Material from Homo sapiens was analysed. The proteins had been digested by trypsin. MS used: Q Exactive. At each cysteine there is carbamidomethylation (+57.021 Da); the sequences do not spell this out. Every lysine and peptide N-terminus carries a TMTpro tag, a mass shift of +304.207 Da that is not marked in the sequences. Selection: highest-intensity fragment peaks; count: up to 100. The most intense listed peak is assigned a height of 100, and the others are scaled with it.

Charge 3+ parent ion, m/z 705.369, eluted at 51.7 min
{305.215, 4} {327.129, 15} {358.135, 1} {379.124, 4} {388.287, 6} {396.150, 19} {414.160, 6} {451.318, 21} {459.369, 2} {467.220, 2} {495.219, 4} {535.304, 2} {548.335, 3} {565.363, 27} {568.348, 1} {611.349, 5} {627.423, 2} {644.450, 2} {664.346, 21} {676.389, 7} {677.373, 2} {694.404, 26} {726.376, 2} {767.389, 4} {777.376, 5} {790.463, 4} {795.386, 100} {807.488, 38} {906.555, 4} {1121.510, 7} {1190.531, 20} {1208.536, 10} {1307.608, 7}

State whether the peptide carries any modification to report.
No modifications to list.

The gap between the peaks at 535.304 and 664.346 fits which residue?
Gap 129.042: glutamate (E), residue mass 129.043.

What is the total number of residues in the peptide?
The peptide has 13 residues.

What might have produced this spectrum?
TEEMPNDSVLENK
Confidence: very strong
Not ruled out: -

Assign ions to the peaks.
451.318 is y(1), 565.363 is y(2), 694.404 is y(3), 807.488 is y(4), 906.555 is y(5), 535.304 is b(2), 664.346 is b(3), 795.386 is b(4), 1121.510 is b(7), 1208.536 is b(8), 1307.608 is b(9), 548.335 is y(2)-NH3, 676.389 is y(3)-H2O, 677.373 is y(3)-NH3, 790.463 is y(4)-NH3, 777.376 is b(4)-H2O, 1190.531 is b(8)-H2O, 767.389 is a(4), 327.129 is internal PND, 414.160 is internal PNDS, 305.215 is intact tag

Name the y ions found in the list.
y1, y2, y3, y4 and y5.